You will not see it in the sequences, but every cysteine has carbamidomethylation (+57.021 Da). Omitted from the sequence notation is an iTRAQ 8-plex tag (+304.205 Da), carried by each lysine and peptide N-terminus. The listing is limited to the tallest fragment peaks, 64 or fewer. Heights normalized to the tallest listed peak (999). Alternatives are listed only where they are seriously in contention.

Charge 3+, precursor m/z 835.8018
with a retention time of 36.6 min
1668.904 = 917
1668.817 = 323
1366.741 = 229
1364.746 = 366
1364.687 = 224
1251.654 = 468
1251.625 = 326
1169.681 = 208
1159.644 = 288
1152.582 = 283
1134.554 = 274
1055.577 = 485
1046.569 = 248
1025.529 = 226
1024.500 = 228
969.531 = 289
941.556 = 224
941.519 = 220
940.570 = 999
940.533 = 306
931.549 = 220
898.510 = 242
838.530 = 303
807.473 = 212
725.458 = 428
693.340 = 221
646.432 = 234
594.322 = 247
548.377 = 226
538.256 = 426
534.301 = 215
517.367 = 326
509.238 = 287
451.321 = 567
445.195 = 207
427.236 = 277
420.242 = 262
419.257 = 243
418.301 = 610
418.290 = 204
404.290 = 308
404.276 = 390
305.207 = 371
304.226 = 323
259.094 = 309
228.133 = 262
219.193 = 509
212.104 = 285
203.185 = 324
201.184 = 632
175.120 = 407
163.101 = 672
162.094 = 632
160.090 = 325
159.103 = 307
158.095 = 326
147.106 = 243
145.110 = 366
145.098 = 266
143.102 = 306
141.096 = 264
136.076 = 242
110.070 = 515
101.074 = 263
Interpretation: VLHAIPPNEAIDTVEVLQSR (90%)
Modified residues: only the fixed ones; Chemical formula: C104[13C]7H185N30[15N]O34; Explained intensity: 14%; Cleavages seen: 6 of 19; Observed mass: 2504.384 Da; Residues the ladder does not order: H3-A4, P6-A10, I11-S19
Ions assigned: 110.070 -> immonium H; 725.458 -> b4+; 175.120 -> y1+; 404.276 -> b1+; 158.095 -> y1-NH3+; 517.367 -> b2+; 838.530 -> b5+; 1159.644 -> y10+

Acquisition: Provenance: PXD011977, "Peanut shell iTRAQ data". This sample is of Arachis hypogaea origin. The sample: run type: fraction series; material: shell; extract: high-pH reversed-phase peptide fraction; itraq channels: mixed treatment conditions. Protease used: trypsin. MS used: TripleTOF 5600.